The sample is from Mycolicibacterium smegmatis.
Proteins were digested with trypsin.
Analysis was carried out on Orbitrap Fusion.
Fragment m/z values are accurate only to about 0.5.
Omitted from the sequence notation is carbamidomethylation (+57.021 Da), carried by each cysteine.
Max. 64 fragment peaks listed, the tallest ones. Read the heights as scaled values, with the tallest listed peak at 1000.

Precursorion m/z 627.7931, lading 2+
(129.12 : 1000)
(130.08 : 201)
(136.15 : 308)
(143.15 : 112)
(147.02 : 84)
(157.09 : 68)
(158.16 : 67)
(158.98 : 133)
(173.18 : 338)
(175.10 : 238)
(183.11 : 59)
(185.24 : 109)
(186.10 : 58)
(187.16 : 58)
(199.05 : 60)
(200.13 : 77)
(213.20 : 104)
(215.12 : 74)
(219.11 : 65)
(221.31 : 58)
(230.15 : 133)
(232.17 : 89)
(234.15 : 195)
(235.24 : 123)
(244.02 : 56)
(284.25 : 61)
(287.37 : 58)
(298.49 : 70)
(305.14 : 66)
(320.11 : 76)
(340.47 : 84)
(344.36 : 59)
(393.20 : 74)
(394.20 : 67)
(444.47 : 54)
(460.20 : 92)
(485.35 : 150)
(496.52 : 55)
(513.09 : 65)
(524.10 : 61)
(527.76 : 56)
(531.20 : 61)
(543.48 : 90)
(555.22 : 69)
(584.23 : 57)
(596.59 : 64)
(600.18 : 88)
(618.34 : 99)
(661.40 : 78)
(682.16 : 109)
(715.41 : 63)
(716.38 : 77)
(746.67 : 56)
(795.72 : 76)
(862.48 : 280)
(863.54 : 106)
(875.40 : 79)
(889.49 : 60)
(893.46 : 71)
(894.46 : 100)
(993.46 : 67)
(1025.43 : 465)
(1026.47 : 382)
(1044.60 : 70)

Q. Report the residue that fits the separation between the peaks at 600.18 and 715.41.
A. The gap is 115.23, which matches aspartate (D), residue mass 115.03.

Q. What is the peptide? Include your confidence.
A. TKYFDDYFR
Certainty: secure

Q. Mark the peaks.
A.
  136.15 imm(Y)
  157.09 y1-H2O
  175.10 y1
  213.20 b2-NH3
  230.15 b2
  305.14 y2-NH3
  393.20 b3
  485.35 y3
  600.18 y4
  715.41 y5
  862.48 y6
  863.54 y6 iso1
  1025.43 y7
  1026.47 y7 iso1

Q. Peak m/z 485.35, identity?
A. m/z 485.35 = y3; the last 3 residues (YFR), charge 1+.